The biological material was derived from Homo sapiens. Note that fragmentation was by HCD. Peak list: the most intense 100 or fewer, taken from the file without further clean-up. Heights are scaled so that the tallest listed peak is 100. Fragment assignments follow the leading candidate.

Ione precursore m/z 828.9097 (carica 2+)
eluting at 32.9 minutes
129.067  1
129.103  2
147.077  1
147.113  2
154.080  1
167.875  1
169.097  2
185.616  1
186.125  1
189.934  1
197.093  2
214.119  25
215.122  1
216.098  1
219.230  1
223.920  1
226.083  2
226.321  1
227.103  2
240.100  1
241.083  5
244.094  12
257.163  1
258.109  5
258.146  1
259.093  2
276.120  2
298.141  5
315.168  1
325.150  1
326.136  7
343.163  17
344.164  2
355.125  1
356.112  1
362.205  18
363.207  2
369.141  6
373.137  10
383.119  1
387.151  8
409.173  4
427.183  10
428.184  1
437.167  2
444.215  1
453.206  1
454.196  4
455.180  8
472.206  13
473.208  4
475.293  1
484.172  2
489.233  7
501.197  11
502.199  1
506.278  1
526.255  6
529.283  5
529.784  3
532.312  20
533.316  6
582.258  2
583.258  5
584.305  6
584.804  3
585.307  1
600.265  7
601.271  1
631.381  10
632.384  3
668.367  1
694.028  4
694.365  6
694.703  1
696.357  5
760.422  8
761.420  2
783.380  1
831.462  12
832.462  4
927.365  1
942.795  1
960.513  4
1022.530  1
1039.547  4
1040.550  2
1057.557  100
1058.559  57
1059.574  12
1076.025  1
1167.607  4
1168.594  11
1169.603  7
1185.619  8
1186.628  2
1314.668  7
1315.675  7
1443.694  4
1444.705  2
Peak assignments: y1 +K (147.113), y3 +SQ (362.205), y4 +I (475.293), y5 +G (532.312), y6 +V (631.381), y7 +E (760.422), y8 +A (831.462), y9 +E (960.513), y10 +P (1057.557), y10++ (529.283), y11 +Q (1185.619), y12 +E (1314.668), y13 +E (1443.694), b2 +VN (214.119), b3 +E (343.163), b4 +E (472.206), b5 +Q (600.265), y1-H2O (129.103), y2-H2O (257.163), y2-NH3 (258.146), y10-H2O (1039.547), y11-H2O (1167.607), y11-NH3 (1168.594), y11-H2O++ (584.305), b2-NH3 (197.093), b3-H2O (325.150), b3-NH3 (326.136), b4-H2O (454.196), b4-NH3 (455.180), b5-H2O (582.258), a2 (186.125), a3 (315.168), internal-SQ (216.098), internal-NE-H2O (226.083), internal-PE (227.103), internal-EQ-H2O (240.100), internal-EE-H2O (241.083), internal-NE (244.094), internal-EQ (258.109), internal-EE (259.093), internal-PEA (298.141), internal-NEE-H2O (355.125), internal-EEQ-H2O (369.141), internal-NEE (373.137), internal-EEQ (387.151), internal-PEAE (427.183), internal-NEEQ (501.197), internal-PEAEV (526.255), b2 iso1 (215.122), b3 iso1 (344.164), y3 iso1 (363.207), internal-PEAE iso1 (428.184), b4 iso1 (473.208), internal-NEEQ iso1 (502.199), y10++ iso1 (529.784), y5 iso1 (533.316), y11-H2O++ iso1 (584.804), y11-H2O++ iso2 (585.307), b5 iso1 (601.271), y6 iso1 (632.384), y7 iso1 (761.420), y8 iso1 (832.462), y10-H2O iso1 (1040.550), y10 iso1 (1058.559), y11-NH3 iso1 (1169.603), y11 iso1 (1186.628), y12 iso1 (1315.675), y13 iso1 (1444.705)
Suggested sequence: VNEEQPEAEVGISQK
Conf.: 0.99
PTMs: none; Calculated monoisotopic mass: 1655.8002 Da; Precursor error: +2.8 ppm; Intensity explained: 88%; Bond coverage: 12 of 14; Protein: Ankyrin repeat and MYND domain-containing protein 2 (ANKMY2, Q8IV38); Residues: 391-405; Organism: Homo sapiens; Measured neutral mass: 1655.805 Da